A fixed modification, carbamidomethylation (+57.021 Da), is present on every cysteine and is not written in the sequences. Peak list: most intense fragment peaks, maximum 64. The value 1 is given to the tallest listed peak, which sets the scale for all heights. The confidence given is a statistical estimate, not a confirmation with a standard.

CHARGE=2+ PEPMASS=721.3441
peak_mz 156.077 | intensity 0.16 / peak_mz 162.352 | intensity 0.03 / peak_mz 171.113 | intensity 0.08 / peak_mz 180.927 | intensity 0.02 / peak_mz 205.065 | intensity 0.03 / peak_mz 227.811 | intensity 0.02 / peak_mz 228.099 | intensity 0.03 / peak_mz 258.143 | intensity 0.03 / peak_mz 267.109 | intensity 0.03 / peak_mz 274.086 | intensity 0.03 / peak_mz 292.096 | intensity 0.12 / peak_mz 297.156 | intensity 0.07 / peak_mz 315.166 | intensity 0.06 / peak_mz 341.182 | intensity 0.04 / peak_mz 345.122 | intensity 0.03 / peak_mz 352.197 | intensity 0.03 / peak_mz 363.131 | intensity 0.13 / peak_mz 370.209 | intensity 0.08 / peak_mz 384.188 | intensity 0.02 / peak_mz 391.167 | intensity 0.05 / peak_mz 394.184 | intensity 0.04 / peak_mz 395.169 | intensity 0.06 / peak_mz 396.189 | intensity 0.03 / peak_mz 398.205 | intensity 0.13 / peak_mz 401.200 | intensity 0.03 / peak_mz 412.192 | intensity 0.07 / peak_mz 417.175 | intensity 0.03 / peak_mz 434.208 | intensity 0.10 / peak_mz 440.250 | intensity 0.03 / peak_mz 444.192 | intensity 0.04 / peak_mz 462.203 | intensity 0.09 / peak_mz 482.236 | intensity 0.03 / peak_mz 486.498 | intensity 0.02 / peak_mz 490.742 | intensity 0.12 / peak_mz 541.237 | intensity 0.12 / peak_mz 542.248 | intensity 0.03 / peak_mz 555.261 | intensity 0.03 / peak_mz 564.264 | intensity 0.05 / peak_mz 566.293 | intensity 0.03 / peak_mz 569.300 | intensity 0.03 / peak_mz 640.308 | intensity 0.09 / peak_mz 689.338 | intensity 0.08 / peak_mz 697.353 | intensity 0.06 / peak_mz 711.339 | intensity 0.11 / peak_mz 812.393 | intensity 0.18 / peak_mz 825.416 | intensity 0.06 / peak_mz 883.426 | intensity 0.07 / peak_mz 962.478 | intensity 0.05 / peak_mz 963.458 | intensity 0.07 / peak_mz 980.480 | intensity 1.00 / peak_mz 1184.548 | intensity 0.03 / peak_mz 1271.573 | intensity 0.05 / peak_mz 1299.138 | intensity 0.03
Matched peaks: 156.077 [y1], 171.113 [b2], 205.065 [GM[Oxidation] internal], 258.143 [b3], 267.109 [y2-NH3], 274.086 [SGM[Oxidation]-H2O internal], 292.096 [SGM[Oxidation] internal], 297.156 [b4-H2O], 315.166 [b4], 341.182 [PATA internal], 363.131 [ASGM[Oxidation] internal], 394.184 [y3-H2O], 395.169 [y3-NH3], 398.205 [b5-CH4SO], 412.192 [y3], 434.208 [a5], 440.250 [PATAV internal], 444.192 [b5-H2O], 462.203 [b5], 482.236 [y9-NH3²⁺], 490.742 [y9²⁺], 541.237 [y4], 555.261 [y10-H2O²⁺], 564.264 [y10²⁺], 566.293 [b7-CH4SO], 640.308 [y5], 689.338 [precursor-CH4SO²⁺], 711.339 [y6], 812.393 [y7], 883.426 [y8], 962.478 [y9-H2O], 963.458 [y9-NH3], 980.480 [y9], 1184.548 [y11], 1271.573 [y12]
Ranking:
#1 VASGM[Oxidation]PATAVEQQH, 0.99
Formula: C59H96N18O22S
Monoisotopic mass: 1440.6667 Da
Share of listed intensity explained: 85%
Taxon: Ramazzottius varieornatus
Precursor neutral mass: 1440.674 Da

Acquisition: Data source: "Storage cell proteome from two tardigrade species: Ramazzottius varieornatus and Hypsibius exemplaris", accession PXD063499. Species in the dataset: Ramazzottius varieornatus and Hypsibius exemplaris. Digestion: trypsin. For these measurements the instrument was Orbitrap Exploris 480 and fragmentation was done by HCD.